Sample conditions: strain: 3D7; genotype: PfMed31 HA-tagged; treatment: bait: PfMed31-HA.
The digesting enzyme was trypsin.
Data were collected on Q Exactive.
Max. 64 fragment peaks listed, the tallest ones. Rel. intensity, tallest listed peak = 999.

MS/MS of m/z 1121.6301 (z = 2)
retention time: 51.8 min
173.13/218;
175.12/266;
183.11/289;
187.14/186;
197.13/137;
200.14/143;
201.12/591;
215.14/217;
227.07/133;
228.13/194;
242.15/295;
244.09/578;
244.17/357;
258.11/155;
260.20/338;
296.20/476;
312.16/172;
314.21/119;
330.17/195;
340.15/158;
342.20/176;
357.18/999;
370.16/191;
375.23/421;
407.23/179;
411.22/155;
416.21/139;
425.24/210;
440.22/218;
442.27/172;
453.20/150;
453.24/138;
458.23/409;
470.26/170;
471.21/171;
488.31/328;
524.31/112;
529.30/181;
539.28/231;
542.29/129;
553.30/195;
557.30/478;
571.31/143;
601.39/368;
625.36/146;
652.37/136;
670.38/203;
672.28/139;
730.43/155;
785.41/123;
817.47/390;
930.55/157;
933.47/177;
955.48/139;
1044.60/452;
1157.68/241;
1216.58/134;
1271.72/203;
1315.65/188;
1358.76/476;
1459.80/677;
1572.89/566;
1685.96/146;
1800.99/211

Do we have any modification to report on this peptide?
None to report.

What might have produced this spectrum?
VTLQDILTSNINLSEIIDLK - confident

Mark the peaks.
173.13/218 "a2+";
175.12/266 "?";
183.11/289 "b2-H2O+";
187.14/186 "internal-TL-CO";
197.13/137 "internal-TL-H2O";
200.14/143 "internal-NI-CO";
201.12/591 "b2+";
215.14/217 "internal-TL";
227.07/133 "?";
228.13/194 "internal-NI";
242.15/295 "internal-LQ";
244.09/578 "internal-QD";
244.17/357 "?";
258.11/155 "?";
260.20/338 "y2+";
296.20/476 "b3-H2O+";
312.16/172 "internal-LSE-H2O";
314.21/119 "b3+";
330.17/195 "internal-LSE";
340.15/158 "?";
342.20/176 "internal-DIL";
357.18/999 "internal-LQD";
370.16/191 "?";
375.23/421 "y3+";
407.23/179 "?";
411.22/155 "?";
416.21/139 "internal-LTSN";
425.24/210 "b4-NH3+";
440.22/218 "?";
442.27/172 "b4+";
453.20/150 "?";
453.24/138 "?";
458.23/409 "internal-TLQD";
470.26/170 "internal-LQDI";
471.21/171 "?";
488.31/328 "y4+";
524.31/112 "?";
529.30/181 "a5+";
539.28/231 "b5-H2O+";
542.29/129 "?";
553.30/195 "?";
557.30/478 "b5+";
571.31/143 "?";
601.39/368 "y5+";
625.36/146 "?";
652.37/136 "b6-H2O+";
670.38/203 "b6+";
672.28/139 "?";
730.43/155 "y6+";
785.41/123 "?";
817.47/390 "y7+";
930.55/157 "y8+";
933.47/177 "?";
955.48/139 "?";
1044.60/452 "y9+";
1157.68/241 "y10+";
1216.58/134 "?";
1271.72/203 "y11+";
1315.65/188 "?";
1358.76/476 "y12+";
1459.80/677 "y13+";
1572.89/566 "y14+";
1685.96/146 "y15+";
1800.99/211 "y16+"

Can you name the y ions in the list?
y2, y3, y4, y5, y6, y7, y8, y9, y10, y11, y12, y13, y14, y15 and y16.